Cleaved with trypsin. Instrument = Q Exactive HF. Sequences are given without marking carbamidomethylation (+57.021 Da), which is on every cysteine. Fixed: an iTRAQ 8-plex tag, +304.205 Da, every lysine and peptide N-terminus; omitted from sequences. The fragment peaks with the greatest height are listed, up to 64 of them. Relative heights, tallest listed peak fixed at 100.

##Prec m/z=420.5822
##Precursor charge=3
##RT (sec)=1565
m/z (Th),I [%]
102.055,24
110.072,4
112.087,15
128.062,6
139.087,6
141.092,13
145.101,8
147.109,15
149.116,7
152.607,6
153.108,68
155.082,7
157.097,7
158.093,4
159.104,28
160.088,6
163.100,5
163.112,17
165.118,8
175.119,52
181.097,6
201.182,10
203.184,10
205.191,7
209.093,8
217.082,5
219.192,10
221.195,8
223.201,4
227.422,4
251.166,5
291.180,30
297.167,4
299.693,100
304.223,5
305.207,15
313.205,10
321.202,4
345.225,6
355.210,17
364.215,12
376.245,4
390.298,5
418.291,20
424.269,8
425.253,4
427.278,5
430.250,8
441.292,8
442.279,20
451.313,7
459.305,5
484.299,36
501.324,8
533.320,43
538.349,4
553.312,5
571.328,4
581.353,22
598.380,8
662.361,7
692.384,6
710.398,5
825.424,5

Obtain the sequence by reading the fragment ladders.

The precursor appears at m/z 420.5822 with charge 3+; its neutral mass is 1258.725 Da.

The y-ion series, read from the C-terminus, with a start of 19.018 (water plus a proton):
y1 175.119: +156.101 = R
y(n) 501.324: +326.205 = residues left unassigned
y(n) 598.380: +97.056 = P
From the final y ion to the whole peptide (MH+): 661.35 = residues left unassigned

In the b series, reading runs from the N-terminus and begins at a proton (1.007):
b1 418.291: +417.284 = L/I with the terminal +304.21
b2 533.320: +115.029 = D
b3 662.361: +129.041 = E

Combined: LDEP<gap 326.205>R. These steps give only the mass of each gap. L is written for L/I.

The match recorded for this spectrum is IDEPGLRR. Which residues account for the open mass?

326.205 = GLR (calculated 326.207)
Peptide mass: 1258.730 Da (calculated).

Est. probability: 0.98
Peak identities:
299.693	y5++
175.119	y1+
533.320	b2+
484.299	y4-NH3+
291.180	y5-NH3++
102.055	imm E
581.353	y5-NH3+
418.291	b1+
355.210	y6-H2O++
112.087	imm R-NH3
364.215	y6++
424.269	int(PGLR)
598.380	y5+
501.324	y4+
662.361	b3+
155.082	int(PG)
427.278	y3-NH3+
710.398	y6-NH3+
251.166	y4++
390.298	a1+
825.424	y7-NH3+
158.093	y1-NH3+